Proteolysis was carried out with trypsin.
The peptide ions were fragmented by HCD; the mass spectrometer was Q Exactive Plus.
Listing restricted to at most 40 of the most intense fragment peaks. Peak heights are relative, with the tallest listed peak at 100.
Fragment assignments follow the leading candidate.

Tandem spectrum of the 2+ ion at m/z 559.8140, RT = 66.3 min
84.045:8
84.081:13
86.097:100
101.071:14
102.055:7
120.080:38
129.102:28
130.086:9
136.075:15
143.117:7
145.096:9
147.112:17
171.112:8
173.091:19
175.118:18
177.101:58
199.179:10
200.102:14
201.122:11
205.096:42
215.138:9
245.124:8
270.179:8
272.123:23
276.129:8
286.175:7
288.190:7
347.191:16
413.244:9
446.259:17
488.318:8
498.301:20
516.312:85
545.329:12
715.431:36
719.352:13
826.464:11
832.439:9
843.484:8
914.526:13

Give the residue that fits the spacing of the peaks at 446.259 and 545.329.
Gap 99.070: valine (V), residue mass 99.068.

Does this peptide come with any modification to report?
No, none to report.

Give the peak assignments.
{"Imm-E-H2O": 84.05, "Imm-K-NH3": 84.08, "Imm-L/I": 86.10, "Imm-Q": 101.07, "Imm-E": 102.06, "Imm-F": 120.08, "y1-H2O": 129.10, "y1-NH3": 130.09, "int GI-CO": 143.12, "y1": 147.11, "int GI": 171.11, "a2": 177.10, "int AQ": 200.10, "b2": 205.10, "int GIV": 270.18, "y3": 347.19, "y8-H2O^2": 413.24, "y4": 446.26, "y5": 545.33, "y7": 715.43, "y8-NH3": 826.46, "y9": 914.53}

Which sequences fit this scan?
GFAQGIVVAEK
Est. probability: 99%

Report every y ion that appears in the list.
y1, y3, y4, y5, y7 and y9.